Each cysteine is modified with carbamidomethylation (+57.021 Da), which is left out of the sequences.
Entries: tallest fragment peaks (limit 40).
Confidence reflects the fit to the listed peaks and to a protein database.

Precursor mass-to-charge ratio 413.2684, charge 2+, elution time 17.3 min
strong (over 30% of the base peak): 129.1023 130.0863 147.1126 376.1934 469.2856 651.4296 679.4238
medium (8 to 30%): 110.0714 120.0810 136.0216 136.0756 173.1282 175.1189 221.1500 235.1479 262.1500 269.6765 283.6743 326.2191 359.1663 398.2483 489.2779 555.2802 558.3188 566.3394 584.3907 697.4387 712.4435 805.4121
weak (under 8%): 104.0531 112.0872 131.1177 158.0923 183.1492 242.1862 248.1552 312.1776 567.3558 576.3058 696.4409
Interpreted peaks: 147.11 y1 +K, 584.39 y5, 712.44 y6 +Q, 398.25 b3 +LQR, 469.29 b4 +A, 235.15 b4++, 566.34 b5 +P, 283.67 b5++, 679.42 b6 +L, 129.10 y1-H2O, 130.09 y1-NH3, 242.19 y2-H2O, 567.36 y5-NH3, 651.43 a6, 112.09 immonium R-NH3
Possible peptides:
- LQRAPLK, probability 0.99
Chemical formula: C37H68N12O9
Monoisotopic mass: 824.5232 Da
Precursor error: -1.2 ppm
Bonds covered: 6 of 6
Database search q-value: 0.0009
Protein: DNA-dependent protein kinase catalytic subunit (PRKDC, P78527)
Location: 2688-2694
Species: Homo sapiens
Observed mass: 824.522 Da
Stretches of unproven order: none

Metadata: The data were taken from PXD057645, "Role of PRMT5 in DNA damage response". The material is from Homo sapiens. Sample conditions: treatment: untreated. Enzyme: trypsin. Mass spectrometer: Orbitrap Exploris 240. Fragmentation method: HCD.